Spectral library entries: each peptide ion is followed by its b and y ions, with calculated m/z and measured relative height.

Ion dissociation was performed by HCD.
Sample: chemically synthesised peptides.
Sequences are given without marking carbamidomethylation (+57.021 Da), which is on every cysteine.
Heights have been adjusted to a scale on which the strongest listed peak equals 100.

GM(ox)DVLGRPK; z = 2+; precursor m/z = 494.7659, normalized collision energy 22
    mz: 147.11 abundance: 2 ion: y1
    mz: 205.06 abundance: 36 ion: b2
    mz: 244.17 abundance: 24 ion: y2
    mz: 320.09 abundance: 47 ion: b3
    mz: 335.22 abundance: 4 ion: y6++
    mz: 392.74 abundance: 18 ion: y7++
    mz: 400.27 abundance: 5 ion: y3
    mz: 419.16 abundance: 36 ion: b4
    mz: 421.71 abundance: 3 ion: b8++
    mz: 457.29 abundance: 76 ion: y4
    mz: 466.26 abundance: 9 ion: y8++
    mz: 532.24 abundance: 18 ion: b5
    mz: 570.37 abundance: 100 ion: y5
    mz: 589.27 abundance: 2 ion: b6
    mz: 669.44 abundance: 27 ion: y6
    mz: 745.37 abundance: 21 ion: b7
    mz: 784.47 abundance: 57 ion: y7

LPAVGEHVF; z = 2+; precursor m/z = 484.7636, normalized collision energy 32
    mz: 166.09 abundance: 13 ion: y1
    mz: 211.14 abundance: 16 ion: b2
    mz: 265.15 abundance: 11 ion: y2
    mz: 282.18 abundance: 9 ion: b3
    mz: 344.18 abundance: 2 ion: y6++
    mz: 352.69 abundance: 10 ion: b7++
    mz: 381.25 abundance: 2 ion: b4
    mz: 402.21 abundance: 16 ion: y3
    mz: 428.22 abundance: 100 ion: y8++
    mz: 531.26 abundance: 2 ion: y4
    mz: 567.31 abundance: 3 ion: b6
    mz: 588.28 abundance: 28 ion: y5
    mz: 687.35 abundance: 39 ion: y6
    mz: 704.37 abundance: 10 ion: b7
    mz: 758.38 abundance: 56 ion: y7
    mz: 803.44 abundance: 1 ion: b8
    mz: 855.44 abundance: 26 ion: y8

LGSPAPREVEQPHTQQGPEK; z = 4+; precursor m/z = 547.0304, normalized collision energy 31
    mz: 147.11 abundance: 4 ion: y1
    mz: 171.11 abundance: 15 ion: b2
    mz: 258.14 abundance: 6 ion: b3
    mz: 373.21 abundance: 1 ion: y3
    mz: 430.23 abundance: 3 ion: y4
    mz: 462.73 abundance: 1 ion: y8++
    mz: 511.26 abundance: 9 ion: y9++
    mz: 558.29 abundance: 1 ion: y5
    mz: 575.29 abundance: 2 ion: y10++
    mz: 587.30 abundance: 15 ion: y15+++
    mz: 604.97 abundance: 1 ion: b17+++
    mz: 610.97 abundance: 11 ion: y16+++
    mz: 637.32 abundance: 7 ion: b18+++
    mz: 643.33 abundance: 66 ion: y17+++
    mz: 672.34 abundance: 37 ion: y18+++
    mz: 686.35 abundance: 8 ion: y6
    mz: 691.34 abundance: 100 ion: y19+++
    mz: 787.39 abundance: 7 ion: y7
    mz: 880.44 abundance: 3 ion: y15++
    mz: 915.96 abundance: 1 ion: y16++
    mz: 924.45 abundance: 4 ion: y8
    mz: 964.48 abundance: 4 ion: y17++
    mz: 1021.51 abundance: 5 ion: y9

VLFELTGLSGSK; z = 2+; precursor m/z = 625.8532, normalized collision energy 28
    mz: 147.11 abundance: 1 ion: y1
    mz: 213.16 abundance: 51 ion: b2
    mz: 234.14 abundance: 1 ion: y2
    mz: 291.17 abundance: 4 ion: y3
    mz: 360.23 abundance: 8 ion: b3
    mz: 378.20 abundance: 10 ion: y4
    mz: 381.72 abundance: 1 ion: y8++
    mz: 446.24 abundance: 1 ion: y9++
    mz: 489.27 abundance: 9 ion: b4
    mz: 491.28 abundance: 3 ion: y5
    mz: 519.78 abundance: 18 ion: y10++
    mz: 548.30 abundance: 25 ion: y6
    mz: 576.32 abundance: 3 ion: y11++
    mz: 602.35 abundance: 3 ion: b5
    mz: 649.35 abundance: 44 ion: y7
    mz: 703.40 abundance: 1 ion: b6
    mz: 760.42 abundance: 1 ion: b7
    mz: 762.44 abundance: 49 ion: y8
    mz: 891.48 abundance: 44 ion: y9
    mz: 1038.55 abundance: 100 ion: y10
    mz: 1151.63 abundance: 7 ion: y11

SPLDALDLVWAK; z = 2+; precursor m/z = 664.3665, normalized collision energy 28
    mz: 147.11 abundance: 26 ion: y1
    mz: 185.09 abundance: 55 ion: b2
    mz: 298.18 abundance: 26 ion: b3
    mz: 404.23 abundance: 35 ion: y3
    mz: 413.20 abundance: 37 ion: b4
    mz: 484.24 abundance: 35 ion: b5
    mz: 597.32 abundance: 21 ion: b6
    mz: 620.85 abundance: 60 ion: y11++
    mz: 731.41 abundance: 40 ion: y6
    mz: 844.49 abundance: 44 ion: y7
    mz: 915.53 abundance: 61 ion: y8
    mz: 924.50 abundance: 18 ion: b9
    mz: 1030.56 abundance: 100 ion: y9
    mz: 1143.64 abundance: 45 ion: y10

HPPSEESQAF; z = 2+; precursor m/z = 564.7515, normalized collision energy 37
    mz: 166.09 abundance: 100 ion: y1
    mz: 235.12 abundance: 10 ion: b2
    mz: 237.12 abundance: 19 ion: y2
    mz: 382.66 abundance: 11 ion: b7++
    mz: 548.25 abundance: 34 ion: b5
    mz: 677.29 abundance: 25 ion: b6
    mz: 764.32 abundance: 17 ion: b7
    mz: 892.38 abundance: 17 ion: b8

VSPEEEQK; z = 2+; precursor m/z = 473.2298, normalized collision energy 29
    mz: 147.11 abundance: 7 ion: y1
    mz: 187.11 abundance: 19 ion: b2
    mz: 275.17 abundance: 5 ion: y2
    mz: 380.18 abundance: 100 ion: y6++
    mz: 662.30 abundance: 7 ion: y5
    mz: 759.35 abundance: 48 ion: y6
    mz: 846.38 abundance: 6 ion: y7

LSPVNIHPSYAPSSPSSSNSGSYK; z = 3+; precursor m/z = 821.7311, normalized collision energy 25
    mz: 147.11 abundance: 3 ion: y1
    mz: 201.12 abundance: 33 ion: b2
    mz: 298.18 abundance: 1 ion: b3
    mz: 310.18 abundance: 2 ion: y2
    mz: 397.21 abundance: 1 ion: y3
    mz: 397.24 abundance: 2 ion: b4
    mz: 454.23 abundance: 4 ion: y4
    mz: 458.70 abundance: 1 ion: y9++
    mz: 507.23 abundance: 100 ion: y10++
    mz: 511.29 abundance: 2 ion: b5
    mz: 541.26 abundance: 5 ion: y5
    mz: 550.75 abundance: 28 ion: y11++
    mz: 554.79 abundance: 1 ion: b10++
    mz: 590.31 abundance: 5 ion: b11++
    mz: 624.37 abundance: 3 ion: b6
    mz: 638.84 abundance: 2 ion: b12++
    mz: 642.79 abundance: 91 ion: y13++
    mz: 655.30 abundance: 6 ion: y6
    mz: 678.31 abundance: 10 ion: y14++
    mz: 682.35 abundance: 3 ion: b13++
    mz: 725.87 abundance: 4 ion: b14++
    mz: 742.34 abundance: 10 ion: y7
    mz: 761.43 abundance: 12 ion: b7
    mz: 829.37 abundance: 15 ion: y8
    mz: 851.88 abundance: 13 ion: y17++
    mz: 916.40 abundance: 18 ion: y9
    mz: 920.41 abundance: 5 ion: y18++
    mz: 945.52 abundance: 1 ion: b9
    mz: 976.95 abundance: 2 ion: y19++
    mz: 1013.45 abundance: 81 ion: y10
    mz: 1033.97 abundance: 9 ion: y20++
    mz: 1033.99 abundance: 9 ion: b21++
    mz: 1083.51 abundance: 5 ion: y21++
    mz: 1100.49 abundance: 14 ion: y11
    mz: 1108.58 abundance: 3 ion: b10
    mz: 1132.03 abundance: 51 ion: y22++
    mz: 1175.55 abundance: 8 ion: y23++
    mz: 1179.62 abundance: 28 ion: b11
    mz: 1187.52 abundance: 12 ion: y12
    mz: 1284.57 abundance: 20 ion: y13
    mz: 1355.61 abundance: 3 ion: y14
    mz: 1363.70 abundance: 3 ion: b13
    mz: 1450.73 abundance: 6 ion: b14
    mz: 1702.76 abundance: 3 ion: y17

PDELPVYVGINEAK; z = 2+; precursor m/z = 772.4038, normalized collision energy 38
    mz: 147.11 abundance: 14 ion: y1
    mz: 213.09 abundance: 70 ion: b2
    mz: 218.15 abundance: 13 ion: y2
    mz: 342.13 abundance: 100 ion: b3
    mz: 347.19 abundance: 3 ion: y3
    mz: 455.21 abundance: 15 ion: b4
    mz: 461.24 abundance: 17 ion: y4
    mz: 552.27 abundance: 4 ion: b5
    mz: 574.32 abundance: 6 ion: y5
    mz: 631.34 abundance: 27 ion: y6
    mz: 730.41 abundance: 14 ion: y7
    mz: 893.47 abundance: 13 ion: y8
    mz: 992.54 abundance: 3 ion: y9
    mz: 1089.59 abundance: 22 ion: y10

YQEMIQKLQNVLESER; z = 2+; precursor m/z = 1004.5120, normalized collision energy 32
    mz: 175.12 abundance: 22 ion: y1
    mz: 292.13 abundance: 67 ion: b2
    mz: 304.16 abundance: 3 ion: y2
    mz: 391.19 abundance: 40 ion: y3
    mz: 421.17 abundance: 100 ion: b3
    mz: 520.24 abundance: 22 ion: y4
    mz: 552.21 abundance: 47 ion: b4
    mz: 608.34 abundance: 4 ion: y10++
    mz: 633.32 abundance: 34 ion: y5
    mz: 665.30 abundance: 21 ion: b5
    mz: 672.37 abundance: 8 ion: y11++
    mz: 728.91 abundance: 3 ion: y12++
    mz: 732.39 abundance: 16 ion: y6
    mz: 793.35 abundance: 13 ion: b6
    mz: 794.43 abundance: 16 ion: y13++
    mz: 846.43 abundance: 34 ion: y7
    mz: 858.95 abundance: 18 ion: y14++
    mz: 921.45 abundance: 3 ion: b7
    mz: 922.98 abundance: 4 ion: y15++
    mz: 974.49 abundance: 72 ion: y8
    mz: 1034.53 abundance: 20 ion: b8
    mz: 1087.57 abundance: 88 ion: y9
    mz: 1162.59 abundance: 4 ion: b9
    mz: 1215.67 abundance: 62 ion: y10
    mz: 1343.73 abundance: 63 ion: y11
    mz: 1456.81 abundance: 21 ion: y12
    mz: 1587.85 abundance: 4 ion: y13
    mz: 1716.89 abundance: 3 ion: y14

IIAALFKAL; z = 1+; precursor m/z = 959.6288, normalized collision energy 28
    mz: 227.18 abundance: 8 ion: b2
    mz: 298.21 abundance: 22 ion: b3
    mz: 331.23 abundance: 35 ion: y3
    mz: 369.25 abundance: 93 ion: b4
    mz: 478.30 abundance: 31 ion: y4
    mz: 482.33 abundance: 53 ion: b5
    mz: 591.39 abundance: 12 ion: y5
    mz: 629.40 abundance: 39 ion: b6
    mz: 662.42 abundance: 9 ion: y6
    mz: 733.46 abundance: 9 ion: y7
    mz: 757.50 abundance: 21 ion: b7
    mz: 828.53 abundance: 100 ion: b8
    mz: 846.54 abundance: 5 ion: y8

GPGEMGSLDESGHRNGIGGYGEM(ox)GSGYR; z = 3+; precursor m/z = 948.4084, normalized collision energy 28
    mz: 155.08 abundance: 67 ion: b2
    mz: 175.12 abundance: 40 ion: y1
    mz: 212.10 abundance: 67 ion: b3
    mz: 341.15 abundance: 100 ion: b4
    mz: 472.19 abundance: 30 ion: b5
    mz: 795.36 abundance: 21 ion: y15++
    mz: 872.36 abundance: 25 ion: y8
    mz: 892.40 abundance: 23 ion: y17++
    mz: 935.92 abundance: 35 ion: y18++
    mz: 1000.44 abundance: 40 ion: y19++
    mz: 1057.95 abundance: 53 ion: y20++
    mz: 1114.49 abundance: 38 ion: y21++
    mz: 1149.46 abundance: 31 ion: y11
    mz: 1158.01 abundance: 33 ion: y22++
    mz: 1186.52 abundance: 99 ion: y23++
    mz: 1252.04 abundance: 95 ion: y24++
    mz: 1253.52 abundance: 40 ion: b26++
    mz: 1345.07 abundance: 36 ion: y26++